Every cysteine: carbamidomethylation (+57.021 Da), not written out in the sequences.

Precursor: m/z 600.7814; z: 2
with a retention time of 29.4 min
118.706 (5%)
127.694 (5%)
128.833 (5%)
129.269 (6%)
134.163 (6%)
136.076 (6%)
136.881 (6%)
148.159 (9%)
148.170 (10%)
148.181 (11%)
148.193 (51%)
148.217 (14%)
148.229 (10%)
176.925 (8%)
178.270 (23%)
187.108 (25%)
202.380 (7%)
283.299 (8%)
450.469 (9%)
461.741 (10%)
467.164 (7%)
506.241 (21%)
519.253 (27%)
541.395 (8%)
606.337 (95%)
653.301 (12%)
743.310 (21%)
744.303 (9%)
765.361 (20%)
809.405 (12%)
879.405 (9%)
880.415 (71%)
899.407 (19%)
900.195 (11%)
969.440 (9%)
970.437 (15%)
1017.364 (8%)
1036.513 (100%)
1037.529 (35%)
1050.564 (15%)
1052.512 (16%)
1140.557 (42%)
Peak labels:
- 136.076: imm(Y)
- 187.108: a2
- 606.337: c5
- 743.310: z5
- 765.361: c6-1
- 879.405: c7-1
- 880.415: c7
- 899.407: z6
- 969.440: y7-17
- 970.437: z7
- 1036.513: c8
Top candidate: DVARFCNRY (very high, 99%)
Modifications: only the fixed ones
Molecular formula: C51H77N17O15S
Error: -1.9 ppm
Bonds covered: 6 of 8
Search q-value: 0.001
Organism: Homo sapiens
Precursor neutral mass: 1199.548 Da

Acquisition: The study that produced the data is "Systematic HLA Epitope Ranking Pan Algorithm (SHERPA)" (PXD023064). organism=Homo sapiens. The peptides were analyzed without enzymatic digestion. Instrument used: Orbitrap Fusion Lumos. Fragmentation used: EThcD.